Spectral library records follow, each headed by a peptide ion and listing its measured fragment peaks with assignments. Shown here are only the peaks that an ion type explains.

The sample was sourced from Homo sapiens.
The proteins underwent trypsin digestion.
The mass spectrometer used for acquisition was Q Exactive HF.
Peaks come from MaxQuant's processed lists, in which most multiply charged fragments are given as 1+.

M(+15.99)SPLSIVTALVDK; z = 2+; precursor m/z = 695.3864
207.079 81 a2
235.075 32 b2
262.138 36 y2
280.165 55 int SPL-H2O
298.176 41 int SPL
361.209 27 y3
646.383 39 y6
745.448 45 y7
945.555 100 y9
1058.631 39 y10
1155.694 39 y11
Confidence: 99%

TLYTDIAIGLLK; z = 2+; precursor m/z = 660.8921
187.144 100 a2
215.139 28 b2
380.144 10 int YTD
430.303 15 y4
543.387 11 y5
614.427 13 y6
842.531 15 y8
943.577 15 y9
1106.639 20 y10
Confidence: 99%